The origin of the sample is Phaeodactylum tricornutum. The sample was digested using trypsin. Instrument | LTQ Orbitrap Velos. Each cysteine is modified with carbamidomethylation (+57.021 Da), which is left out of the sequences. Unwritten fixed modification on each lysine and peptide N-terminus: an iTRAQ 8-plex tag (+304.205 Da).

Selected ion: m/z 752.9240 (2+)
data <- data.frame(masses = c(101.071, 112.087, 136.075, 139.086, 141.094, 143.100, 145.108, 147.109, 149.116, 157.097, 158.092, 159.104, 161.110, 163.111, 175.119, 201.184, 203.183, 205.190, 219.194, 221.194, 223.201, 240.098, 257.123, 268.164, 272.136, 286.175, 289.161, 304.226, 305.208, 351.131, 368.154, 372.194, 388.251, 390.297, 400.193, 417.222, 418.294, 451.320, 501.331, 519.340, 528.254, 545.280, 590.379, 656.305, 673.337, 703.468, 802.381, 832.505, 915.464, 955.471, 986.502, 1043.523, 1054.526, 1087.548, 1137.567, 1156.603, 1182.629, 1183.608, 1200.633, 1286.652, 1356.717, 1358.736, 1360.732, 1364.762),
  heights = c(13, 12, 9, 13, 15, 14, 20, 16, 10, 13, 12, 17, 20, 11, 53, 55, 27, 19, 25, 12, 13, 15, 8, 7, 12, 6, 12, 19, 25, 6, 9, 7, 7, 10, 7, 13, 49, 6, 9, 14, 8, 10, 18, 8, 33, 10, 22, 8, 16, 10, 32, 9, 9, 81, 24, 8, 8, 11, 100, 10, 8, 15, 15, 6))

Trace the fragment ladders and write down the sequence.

In neutral form, the 2+ precursor at m/z 752.9240 has a mass of 1503.833 Da.

y ions read from the C-terminal end; the starting point is water plus a proton (19.018):
y1 175.119: +156.101 = R
y2 289.161: +114.042 = N
y3 417.222: +128.061 = Q
y4 545.280: +128.058 = Q
y5 673.337: +128.057 = Q
y6 802.381: +129.044 = E
y7 915.464: +113.083 = L/I
y8 986.502: +71.038 = A
y9 1087.548: +101.046 = T
Going from the last y ion to the whole peptide (MH+): 417.29 = L/I with the terminal +304.21

The b ions, taken from the N-terminus, build up from a proton (1.007):
b1 418.294: +417.287 = L/I with the terminal +304.21
b2 519.340: +101.046 = T
b3 590.379: +71.039 = A
b4 703.468: +113.089 = L/I
b5 832.505: +129.037 = E

The peptide LTALEQQQNR is the match, with a theoretical mass of 1503.831 Da. The mass differences alone cannot distinguish L from I.

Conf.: almost certain, 99%
Assignments: 175.119 is y1 +R | 289.161 is y2 +N | 417.222 is y3 +Q | 545.280 is y4 +Q | 673.337 is y5 +Q | 802.381 is y6 +E | 915.464 is y7 +L | 986.502 is y8 +A | 1087.548 is y9 +T | 418.294 is b1 +L | 519.340 is b2 +T | 590.379 is b3 +A | 703.468 is b4 +L | 832.505 is b5 +E | 158.092 is y1-NH3 | 272.136 is y2-NH3 | 400.193 is y3-NH3 | 528.254 is y4-NH3 | 656.305 is y5-NH3 | 501.331 is b2-H2O | 390.297 is a1 | 268.164 is internal TAL-H2O | 286.175 is internal TAL | 101.071 is immonium Q | 112.087 is immonium R-NH3